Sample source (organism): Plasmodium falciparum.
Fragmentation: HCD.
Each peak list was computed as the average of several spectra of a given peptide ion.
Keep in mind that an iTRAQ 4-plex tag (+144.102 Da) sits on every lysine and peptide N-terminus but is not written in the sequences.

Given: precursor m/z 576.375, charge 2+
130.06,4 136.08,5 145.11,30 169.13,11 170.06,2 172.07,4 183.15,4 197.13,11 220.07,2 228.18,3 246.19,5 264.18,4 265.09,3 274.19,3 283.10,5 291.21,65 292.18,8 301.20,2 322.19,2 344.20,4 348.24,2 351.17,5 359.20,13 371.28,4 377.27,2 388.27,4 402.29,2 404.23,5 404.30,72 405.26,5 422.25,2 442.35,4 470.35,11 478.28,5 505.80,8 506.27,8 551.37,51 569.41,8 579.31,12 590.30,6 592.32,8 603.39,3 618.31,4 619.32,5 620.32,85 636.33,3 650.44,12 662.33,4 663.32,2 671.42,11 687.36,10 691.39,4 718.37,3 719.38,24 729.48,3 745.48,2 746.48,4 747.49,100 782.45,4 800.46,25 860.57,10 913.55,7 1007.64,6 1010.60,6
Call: FIPVFLK (confidence 99%)
Modified residues: only the fixed ones; Molecular formula: C54[13C]6H94N10[15N]2O10; Calculated mass: 1150.7358 Da; Share of listed intensity explained: 51%; Bonds covered: 6 of 6; Order not shown by the fragments: none
Fragment assignments: tag ion = 145.11; internal PV-CO = 169.13; internal PV = 197.13; a1 = 264.18; y1-NH3 = 274.19; y1 = 291.21; b1 = 292.18; internal PVF = 344.20; a2 = 377.27; y2 = 404.30; b2 = 405.26; y3 = 551.37; y4 = 650.44; y5 = 747.49; y6 = 860.57